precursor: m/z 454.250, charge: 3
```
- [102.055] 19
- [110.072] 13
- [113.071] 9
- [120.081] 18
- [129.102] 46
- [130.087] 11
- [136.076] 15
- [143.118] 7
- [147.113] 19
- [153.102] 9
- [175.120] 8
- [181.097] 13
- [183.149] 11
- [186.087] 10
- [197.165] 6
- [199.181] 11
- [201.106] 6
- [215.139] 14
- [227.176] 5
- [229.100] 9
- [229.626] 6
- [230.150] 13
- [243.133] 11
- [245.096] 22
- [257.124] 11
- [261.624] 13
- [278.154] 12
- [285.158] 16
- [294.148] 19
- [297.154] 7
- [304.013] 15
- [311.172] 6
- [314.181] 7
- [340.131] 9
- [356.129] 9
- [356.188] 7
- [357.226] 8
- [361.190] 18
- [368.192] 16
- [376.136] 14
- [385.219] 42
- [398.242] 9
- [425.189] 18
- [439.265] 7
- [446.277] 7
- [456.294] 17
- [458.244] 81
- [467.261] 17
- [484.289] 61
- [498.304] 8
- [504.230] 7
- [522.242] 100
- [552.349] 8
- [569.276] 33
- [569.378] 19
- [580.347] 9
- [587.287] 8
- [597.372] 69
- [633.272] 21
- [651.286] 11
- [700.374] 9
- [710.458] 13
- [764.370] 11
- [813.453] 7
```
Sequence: KANAVLLEPMM(+15.99)K
Certainty: 55%
Alternative assignments: KANAVLLEPM(+15.99)MK - 40%
Species: Helicobacter cinaedi
What each peak is (first sequence):
```
- [102.055] 19 <immonium E>
- [110.072] 13 <unassigned>
- [113.071] 9 <unassigned>
- [120.081] 18 <unassigned>
- [129.102] 46 <y1-H2O>
- [130.087] 11 <y1-NH3>
- [136.076] 15 <unassigned>
- [143.118] 7 <unassigned>
- [147.113] 19 <y1>
- [153.102] 9 <unassigned>
- [175.120] 8 <unassigned>
- [181.097] 13 <unassigned>
- [183.149] 11 <unassigned>
- [186.087] 10 <int AN>
- [197.165] 6 <unassigned>
- [199.181] 11 <int LL-CO>
- [201.106] 6 <int PM-CO>
- [215.139] 14 <int LE-CO>
- [227.176] 5 <int LL>
- [229.100] 9 <int PM>
- [229.626] 6 <y4-CH4SO++>
- [230.150] 13 <y2-CH4SO>
- [243.133] 11 <int LE>
- [245.096] 22 <unassigned>
- [257.124] 11 <int ANA>
- [261.624] 13 <y4++>
- [278.154] 12 <unassigned>
- [285.158] 16 <int NAV>
- [294.148] 19 <y2>
- [297.154] 7 <b3-NH3>
- [304.013] 15 <unassigned>
- [311.172] 6 <unassigned>
- [314.181] 7 <b3>
- [340.131] 9 <unassigned>
- [356.129] 9 <unassigned>
- [356.188] 7 <unassigned>
- [357.226] 8 <a4>
- [361.190] 18 <y3-CH4SO>
- [368.192] 16 <b4-NH3>
- [376.136] 14 <int PMM(+15.99)>
- [385.219] 42 <b4>
- [398.242] 9 <int NAVL>
- [425.189] 18 <y3>
- [439.265] 7 <unassigned>
- [446.277] 7 <unassigned>
- [456.294] 17 <a5>
- [458.244] 81 <y4-CH4SO>
- [467.261] 17 <b5-NH3>
- [484.289] 61 <b5>
- [498.304] 8 <unassigned>
- [504.230] 7 <y4-H2O>
- [522.242] 100 <y4>
- [552.349] 8 <unassigned>
- [569.276] 33 <unassigned>
- [569.378] 19 <a6>
- [580.347] 9 <b6-NH3>
- [587.287] 8 <y5-CH4SO>
- [597.372] 69 <b6>
- [633.272] 21 <y5-H2O>
- [651.286] 11 <y5>
- [700.374] 9 <y6-CH4SO>
- [710.458] 13 <b7>
- [764.370] 11 <y6>
- [813.453] 7 <y7-CH4SO>
```

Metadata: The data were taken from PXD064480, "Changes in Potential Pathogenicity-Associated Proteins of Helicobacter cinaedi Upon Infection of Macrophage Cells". The sample derives from Helicobacter cinaedi CCUG 18818 = ATCC BAA-847. The digesting enzyme was trypsin. The instrument used was Q Exactive HF.